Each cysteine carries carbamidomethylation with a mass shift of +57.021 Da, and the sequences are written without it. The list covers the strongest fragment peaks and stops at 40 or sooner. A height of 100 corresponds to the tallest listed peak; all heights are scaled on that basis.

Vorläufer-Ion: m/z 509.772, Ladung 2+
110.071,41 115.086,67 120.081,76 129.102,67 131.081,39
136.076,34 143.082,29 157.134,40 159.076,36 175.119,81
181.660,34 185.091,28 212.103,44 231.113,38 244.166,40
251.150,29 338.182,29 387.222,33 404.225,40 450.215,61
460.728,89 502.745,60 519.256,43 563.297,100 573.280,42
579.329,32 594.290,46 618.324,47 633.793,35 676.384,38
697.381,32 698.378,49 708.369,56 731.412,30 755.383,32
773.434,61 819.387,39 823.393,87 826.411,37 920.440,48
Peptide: SASPLLGMSR 99%
Mods: none
Bond coverage: 6 of 9
Protein: Phospholipase C A (plcA, P9WIB5)
Stretches of unproven order: S1-A2, G7-S9
Labelled peaks:
175.119 y1
450.215 y4
563.297 y5
676.384 y6
773.434 y7
387.222 y7(2+)
159.076 b2
826.411 b9-18
131.081 a2

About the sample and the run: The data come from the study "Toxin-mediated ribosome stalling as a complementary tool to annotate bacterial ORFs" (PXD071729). Organism(s): Mycobacterium tuberculosis H37Rv. enzyme=trypsin. The instrument used was Orbitrap Eclipse.